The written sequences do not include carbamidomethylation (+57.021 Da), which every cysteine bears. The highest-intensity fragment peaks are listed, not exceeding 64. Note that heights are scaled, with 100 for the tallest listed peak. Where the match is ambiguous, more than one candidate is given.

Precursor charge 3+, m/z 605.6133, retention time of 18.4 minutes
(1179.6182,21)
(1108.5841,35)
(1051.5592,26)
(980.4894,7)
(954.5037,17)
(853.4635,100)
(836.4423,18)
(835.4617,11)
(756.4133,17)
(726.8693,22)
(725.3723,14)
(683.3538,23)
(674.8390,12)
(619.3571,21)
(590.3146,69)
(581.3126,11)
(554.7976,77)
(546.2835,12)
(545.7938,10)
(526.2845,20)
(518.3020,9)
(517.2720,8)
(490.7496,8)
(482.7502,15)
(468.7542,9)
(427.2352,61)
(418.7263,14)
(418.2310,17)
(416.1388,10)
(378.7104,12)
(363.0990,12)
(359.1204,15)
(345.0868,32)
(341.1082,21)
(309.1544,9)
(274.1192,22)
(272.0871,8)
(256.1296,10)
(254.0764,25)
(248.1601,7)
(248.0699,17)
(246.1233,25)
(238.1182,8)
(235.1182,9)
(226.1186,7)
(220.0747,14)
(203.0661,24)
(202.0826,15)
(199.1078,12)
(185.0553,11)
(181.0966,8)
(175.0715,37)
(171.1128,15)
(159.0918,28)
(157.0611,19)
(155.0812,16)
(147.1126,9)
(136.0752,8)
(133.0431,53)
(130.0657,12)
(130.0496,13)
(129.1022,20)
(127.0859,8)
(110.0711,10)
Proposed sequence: DSCSWAGPTPHTRNTK [0.99]
Elemental formula: C75H115N25O26S | Calculated monoisotopic mass: 1813.8166 Da | Matched intensity: 83% | Bonds covered: 13 of 15 | Measured neutral mass: 1813.818 Da
Peak annotations:
ion	m/z
y7	853.4635
y10++	554.7976
y11++	590.3146
y7++	427.2352
immonium C(cam)	133.0431
a2	175.0715
y10	1108.5841
b3-H2O	345.0868
immonium W	159.0918
y9	1051.5592
internal-SW-CO	246.1233
b2	203.0661
y12++	683.3538
y13++	726.8693
internal-SW	274.1192
y11	1179.6182
y5	619.3571
y9++	526.2845
y1-H2O	129.1022
y7-NH3	836.4423
internal-SC	248.0699
y7-H2O++	418.2310
y8	954.5037
y6	756.4133
internal-GP	155.0812
internal-PT-CO	171.1128
y7-NH3++	418.7263
internal-SC-CO	220.0747
y6++	378.7104
b3	363.0990
y12-NH3++	674.8390
y10-NH3++	546.2835
internal-PT	199.1078
y11-H2O++	581.3126
b2-H2O	185.0553
internal-GPT	256.1296
y10-H2O++	545.7938
immonium H	110.0711
y8-H2O++	468.7542
internal-PH	235.1182
y1	147.1126
y4	518.3020
internal-GPT-H2O	238.1182
internal-PT-H2O	181.0966
internal-GP-CO	127.0859
y2	248.1601
internal-AGP	226.1186

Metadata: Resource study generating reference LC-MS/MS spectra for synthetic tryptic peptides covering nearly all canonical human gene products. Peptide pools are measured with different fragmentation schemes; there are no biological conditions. Experimental condition: run type: standard. Fragmentation type: HCD. The sample consists of synthetic peptides.